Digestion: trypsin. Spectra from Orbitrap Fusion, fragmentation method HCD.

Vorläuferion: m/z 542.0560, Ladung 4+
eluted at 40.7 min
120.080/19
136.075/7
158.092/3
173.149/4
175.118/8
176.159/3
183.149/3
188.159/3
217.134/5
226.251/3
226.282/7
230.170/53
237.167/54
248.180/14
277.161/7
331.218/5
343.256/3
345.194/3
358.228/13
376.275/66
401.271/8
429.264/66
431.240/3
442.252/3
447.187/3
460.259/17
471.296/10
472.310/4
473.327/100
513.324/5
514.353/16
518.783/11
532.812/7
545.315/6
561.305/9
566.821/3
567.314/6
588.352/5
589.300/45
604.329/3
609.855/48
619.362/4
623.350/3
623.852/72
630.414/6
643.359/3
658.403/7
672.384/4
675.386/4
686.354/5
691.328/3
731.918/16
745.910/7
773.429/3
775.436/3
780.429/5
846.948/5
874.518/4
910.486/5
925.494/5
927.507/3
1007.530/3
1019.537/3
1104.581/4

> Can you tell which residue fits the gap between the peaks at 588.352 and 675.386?
Difference 87.034, in line with serine (S) (residue mass 87.032).

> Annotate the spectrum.
376.275 y1 +K(+229.16), 473.327 y2 +P, 237.167 y2++, 588.352 y3 +D, 675.386 y4 +S, 331.218 b1 +(+229.16)-T, 460.259 b2 +E, 589.300 b3 +E, 686.354 b4 +P, 518.783 b7++ +PPR, 567.314 b8++ +P, 623.852 b9++ +L, 672.384 b10++ +P, 745.910 b11++ +F, 846.948 b13++ +SD, 731.918 y11-NH3++, 442.252 b2-H2O, 1019.537 b7-NH3, 780.429 b12-H2O++, 561.305 a3, 447.187 internal PFSD, 545.315 internal PPPRP, 658.403 internal PPPRPL, 120.080 imm F, 230.170 intact tag

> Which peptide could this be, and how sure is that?
1. (+229.16)-TEEPPPRPLPFSDPK(+229.16): 99%

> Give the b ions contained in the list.
b1, b2, b3, b4, b7, b8, b9, b10, b11 and b13.

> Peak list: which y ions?
y1, y2, y3 and y4.

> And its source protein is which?
Signal-induced proliferation-associated 1-like protein 3 (SIPA1L3, O60292), residues 1462 to 1476.